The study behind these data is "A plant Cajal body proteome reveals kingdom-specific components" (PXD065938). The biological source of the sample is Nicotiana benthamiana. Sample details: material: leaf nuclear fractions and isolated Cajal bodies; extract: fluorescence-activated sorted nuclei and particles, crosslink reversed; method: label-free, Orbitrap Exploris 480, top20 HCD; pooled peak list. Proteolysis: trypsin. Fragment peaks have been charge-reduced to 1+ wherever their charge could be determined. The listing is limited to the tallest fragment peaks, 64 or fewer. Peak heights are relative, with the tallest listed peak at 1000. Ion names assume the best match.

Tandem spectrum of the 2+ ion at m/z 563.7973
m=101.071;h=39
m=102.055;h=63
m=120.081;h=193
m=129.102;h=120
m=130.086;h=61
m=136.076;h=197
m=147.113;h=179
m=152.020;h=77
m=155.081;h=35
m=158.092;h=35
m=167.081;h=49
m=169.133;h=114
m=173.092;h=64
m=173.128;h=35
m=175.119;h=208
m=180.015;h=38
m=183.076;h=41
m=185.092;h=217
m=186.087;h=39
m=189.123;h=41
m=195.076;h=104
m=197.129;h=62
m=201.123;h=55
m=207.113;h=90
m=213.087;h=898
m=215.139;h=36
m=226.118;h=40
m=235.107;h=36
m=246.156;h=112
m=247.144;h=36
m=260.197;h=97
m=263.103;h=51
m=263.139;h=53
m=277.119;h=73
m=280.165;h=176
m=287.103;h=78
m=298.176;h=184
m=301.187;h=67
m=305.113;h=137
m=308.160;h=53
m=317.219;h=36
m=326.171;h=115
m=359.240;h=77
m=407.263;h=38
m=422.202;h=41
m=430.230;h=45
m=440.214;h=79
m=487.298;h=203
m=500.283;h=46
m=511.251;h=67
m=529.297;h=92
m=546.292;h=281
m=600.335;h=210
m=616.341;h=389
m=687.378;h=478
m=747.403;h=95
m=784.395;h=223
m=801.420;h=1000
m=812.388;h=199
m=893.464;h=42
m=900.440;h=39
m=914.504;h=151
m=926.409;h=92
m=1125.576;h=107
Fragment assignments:
y7 801.42
b2 213.09
y6 687.38
y5 616.34
y7-17 784.40
a2 185.09
y1 175.12
y4 487.30
a3 298.18
y8 914.50
b3 326.17
y2 246.16
b2-18 195.08
b4 440.21
y3 359.24
b5 511.25
imm E 102.06
b3-18 308.16
b4-18 422.20
imm Q 101.07
internal-NA 186.09
y1-17 158.09
Putative peptide: (+26)-EGINAEQLAR, 0.80
Observed mass: 1125.580 Da